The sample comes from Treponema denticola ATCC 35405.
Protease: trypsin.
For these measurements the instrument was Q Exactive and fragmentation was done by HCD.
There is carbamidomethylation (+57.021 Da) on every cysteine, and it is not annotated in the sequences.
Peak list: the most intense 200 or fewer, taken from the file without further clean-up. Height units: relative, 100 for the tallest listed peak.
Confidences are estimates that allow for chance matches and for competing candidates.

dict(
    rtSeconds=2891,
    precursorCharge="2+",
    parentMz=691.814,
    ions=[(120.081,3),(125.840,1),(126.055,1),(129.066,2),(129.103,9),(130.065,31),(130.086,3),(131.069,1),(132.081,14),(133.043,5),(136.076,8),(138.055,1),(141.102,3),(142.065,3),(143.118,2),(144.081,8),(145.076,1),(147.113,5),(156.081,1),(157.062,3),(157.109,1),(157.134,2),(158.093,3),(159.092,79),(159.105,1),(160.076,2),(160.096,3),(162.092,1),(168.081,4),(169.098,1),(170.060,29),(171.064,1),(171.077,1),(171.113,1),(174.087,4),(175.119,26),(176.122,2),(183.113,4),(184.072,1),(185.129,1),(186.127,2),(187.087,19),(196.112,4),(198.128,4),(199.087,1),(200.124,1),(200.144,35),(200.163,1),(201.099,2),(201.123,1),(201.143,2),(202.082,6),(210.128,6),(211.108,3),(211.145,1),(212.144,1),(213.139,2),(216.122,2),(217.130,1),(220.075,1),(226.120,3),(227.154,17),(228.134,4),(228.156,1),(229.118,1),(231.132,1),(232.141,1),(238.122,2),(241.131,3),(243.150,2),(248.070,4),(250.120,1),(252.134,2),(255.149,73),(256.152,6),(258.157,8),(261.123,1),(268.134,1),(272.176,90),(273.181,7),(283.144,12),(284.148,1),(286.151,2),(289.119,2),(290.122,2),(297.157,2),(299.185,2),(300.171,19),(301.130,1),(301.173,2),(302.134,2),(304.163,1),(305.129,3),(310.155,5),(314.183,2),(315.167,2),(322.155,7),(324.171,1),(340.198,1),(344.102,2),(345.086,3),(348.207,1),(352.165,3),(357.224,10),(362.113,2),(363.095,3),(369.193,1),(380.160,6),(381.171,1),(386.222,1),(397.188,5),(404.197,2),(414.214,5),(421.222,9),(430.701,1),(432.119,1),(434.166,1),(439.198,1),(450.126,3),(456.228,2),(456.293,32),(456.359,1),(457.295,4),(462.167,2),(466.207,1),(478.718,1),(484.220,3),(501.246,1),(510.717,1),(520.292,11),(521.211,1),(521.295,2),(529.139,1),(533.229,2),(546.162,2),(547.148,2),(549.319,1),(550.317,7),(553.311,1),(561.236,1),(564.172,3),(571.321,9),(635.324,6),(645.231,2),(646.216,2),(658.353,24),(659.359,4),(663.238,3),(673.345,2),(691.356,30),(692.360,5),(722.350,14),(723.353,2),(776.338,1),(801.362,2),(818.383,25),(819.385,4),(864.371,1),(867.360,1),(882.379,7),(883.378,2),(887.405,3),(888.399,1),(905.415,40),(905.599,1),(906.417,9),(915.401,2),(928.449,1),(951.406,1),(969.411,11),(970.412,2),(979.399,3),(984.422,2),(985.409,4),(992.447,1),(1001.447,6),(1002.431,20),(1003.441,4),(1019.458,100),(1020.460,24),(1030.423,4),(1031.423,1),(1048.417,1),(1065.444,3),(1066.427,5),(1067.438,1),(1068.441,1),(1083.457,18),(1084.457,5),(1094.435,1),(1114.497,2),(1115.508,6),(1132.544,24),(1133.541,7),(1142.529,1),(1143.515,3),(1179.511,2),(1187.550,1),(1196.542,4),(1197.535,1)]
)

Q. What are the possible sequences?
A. WLNSCSDVVM(+15.99)R
Certainty: 99%

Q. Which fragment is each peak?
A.
133.043 imm(C(cam))
157.109 y1-H2O
158.093 y1-NH3
159.092 imm(W)
160.096 imm(W) 13C
175.119 y1
176.122 y1 13C
258.157 y2-CH4SO
272.176 a2
273.181 a2 13C
297.157 internal LNS-H2O
300.171 b2
301.173 b2 13C
302.134 internal SDV
305.129 y2-NH3
315.167 internal LNS
322.155 y2
344.102 internal NSC-H2O
345.086 internal CSD-H2O
357.224 y3-CH4SO
362.113 internal NSC
363.095 internal CSD
386.222 a3
397.188 b3-NH3
404.197 y3-NH3
414.214 b3
421.222 y3
450.126 internal SCSD
456.293 y4-CH4SO
457.295 y4-CH4SO 13C
462.167 internal CSDV
484.220 b4-NH3
501.246 b4
520.292 y4
521.295 y4 13C
533.229 y9-H2O^2
571.321 y5-CH4SO
635.324 y5
658.353 y6-CH4SO
659.359 y6-CH4SO 13C
722.350 y6
723.353 y6 13C
818.383 y7-CH4SO
819.385 y7-CH4SO 13C
864.371 y7-H2O
882.379 y7
883.378 y7 13C
905.415 y8-CH4SO
906.417 y8-CH4SO 13C
951.406 y8-H2O
969.411 y8
970.412 y8 13C
1019.458 y9-CH4SO
1020.460 y9-CH4SO 13C
1065.444 y9-H2O
1066.427 y9-NH3
1067.438 y9-NH3 13C
1068.441 y9-NH3 13C2
1083.457 y9
1084.457 y9 13C
1132.544 y10-CH4SO
1133.541 y10-CH4SO 13C
1179.511 y10-NH3
1196.542 y10

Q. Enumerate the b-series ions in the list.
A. b2, b3 and b4.

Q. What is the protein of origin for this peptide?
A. Sodium/dicarboxylate symporter family protein (TDE_0130, Q73RF9), residues 215 to 225.

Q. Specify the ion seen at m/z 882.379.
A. The peak at m/z 882.379 is the ion y7, which here means the last 7 residues (CSDVVMR), charge 1+.